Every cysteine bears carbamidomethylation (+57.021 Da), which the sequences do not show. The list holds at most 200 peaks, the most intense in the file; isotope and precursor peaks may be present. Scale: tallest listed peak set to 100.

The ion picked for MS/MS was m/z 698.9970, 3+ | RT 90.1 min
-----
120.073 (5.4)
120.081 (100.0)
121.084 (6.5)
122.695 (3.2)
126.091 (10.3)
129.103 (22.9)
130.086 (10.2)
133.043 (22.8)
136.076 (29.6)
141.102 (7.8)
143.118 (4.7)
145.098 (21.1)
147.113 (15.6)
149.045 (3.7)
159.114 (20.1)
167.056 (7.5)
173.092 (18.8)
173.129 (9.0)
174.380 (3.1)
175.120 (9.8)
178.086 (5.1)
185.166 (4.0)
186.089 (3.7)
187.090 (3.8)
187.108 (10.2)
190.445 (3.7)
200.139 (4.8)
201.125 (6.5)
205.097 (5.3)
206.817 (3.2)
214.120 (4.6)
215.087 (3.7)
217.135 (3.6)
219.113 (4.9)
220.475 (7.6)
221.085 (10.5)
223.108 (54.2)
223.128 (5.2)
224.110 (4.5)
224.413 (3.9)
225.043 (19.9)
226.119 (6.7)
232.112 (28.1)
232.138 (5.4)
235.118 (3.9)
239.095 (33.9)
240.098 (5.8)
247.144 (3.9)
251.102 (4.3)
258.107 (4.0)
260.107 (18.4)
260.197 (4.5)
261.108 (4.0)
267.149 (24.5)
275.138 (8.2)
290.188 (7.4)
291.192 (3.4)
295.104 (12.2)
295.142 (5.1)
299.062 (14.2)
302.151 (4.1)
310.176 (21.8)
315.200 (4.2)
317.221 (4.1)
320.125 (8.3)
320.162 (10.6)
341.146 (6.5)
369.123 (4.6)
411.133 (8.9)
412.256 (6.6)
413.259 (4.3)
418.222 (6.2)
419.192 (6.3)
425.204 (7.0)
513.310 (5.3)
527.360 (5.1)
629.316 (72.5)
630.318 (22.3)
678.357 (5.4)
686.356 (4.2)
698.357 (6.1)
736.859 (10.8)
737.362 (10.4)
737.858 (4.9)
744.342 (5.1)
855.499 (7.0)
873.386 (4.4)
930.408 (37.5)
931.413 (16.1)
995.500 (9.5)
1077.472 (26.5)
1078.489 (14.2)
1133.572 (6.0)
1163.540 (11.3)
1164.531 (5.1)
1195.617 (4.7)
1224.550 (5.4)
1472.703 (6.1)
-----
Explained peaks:
y1+: 147.113
y2+: 310.176
y3+: 425.204
y9+: 995.500
y13+: 1472.703
y13++: 736.859
b2+: 251.102
b3+: 411.133
y1-H2O+: 129.103
y1-NH3+: 130.086
a2+: 223.108
imm. C(cam): 133.043
imm. Y: 136.076
a2+ isotope: 224.110
y13++ isotope: 737.362
y13++ 2nd isotope: 737.858
Rank 1: SYCVIPQDHGLSEALDYK (0.90)
Modifications: only the fixed ones
Formula: C92H139N23O31S
Matched intensity: 22%
Cleavages seen: 7 of 17
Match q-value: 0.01

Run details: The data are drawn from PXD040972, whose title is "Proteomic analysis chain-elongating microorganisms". Sample conditions: organism: Clostridium kluyveri-dominated enrichment culture; material: cell pellet; medium: mineral medium. For digestion, trypsin was used. The instrument in this experiment was Q Exactive; ions were fragmented by HCD.